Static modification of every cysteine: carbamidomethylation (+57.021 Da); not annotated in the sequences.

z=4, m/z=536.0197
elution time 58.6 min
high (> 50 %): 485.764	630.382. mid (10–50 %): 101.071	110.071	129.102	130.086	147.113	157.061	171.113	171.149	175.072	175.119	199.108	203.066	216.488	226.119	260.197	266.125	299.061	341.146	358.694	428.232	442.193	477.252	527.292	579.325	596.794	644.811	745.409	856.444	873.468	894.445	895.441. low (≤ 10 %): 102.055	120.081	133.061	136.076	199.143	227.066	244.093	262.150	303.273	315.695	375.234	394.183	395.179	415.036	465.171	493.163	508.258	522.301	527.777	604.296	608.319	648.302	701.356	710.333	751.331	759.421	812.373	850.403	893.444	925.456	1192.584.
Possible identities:
* VVDQEQHLPEKQDTFAEK [0.90]
Mods: none; Elemental formula: C93H145N25O33; Calculated mass: 2140.0437 Da; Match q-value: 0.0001; Organism: Homo sapiens; Neutral mass: 2140.050 Da; Order not fixed by the main ion series: D3-Q4, E5-L8, P9-Q12, D13-E17
Explained peaks:
101.071,Q immonium
102.055,E immonium
110.071,H immonium
120.081,F immonium
129.102,y1-H2O
130.086,y1-NH3
147.113,y1
171.149,a2
199.143,b2
596.794,y10^2+
648.302,y16^3+
710.333,y6
850.403,y14^2+
1192.584,y10
Likely co-fragmented peptide: TPQDPSSVLK (2+), giving b2 199.108, y2 260.197, b4 442.193, y6 630.382, y7 745.409, b8 812.373, y8 873.468, b9 925.456

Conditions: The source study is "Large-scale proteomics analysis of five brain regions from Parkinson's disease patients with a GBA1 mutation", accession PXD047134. The sample derives from Homo sapiens. Recorded for this sample: material: brain tissue; clinical group: idiopathic Parkinson's disease. Peptides were produced with trypsin as the protease. Spectra from Q Exactive HF, fragmentation method HCD.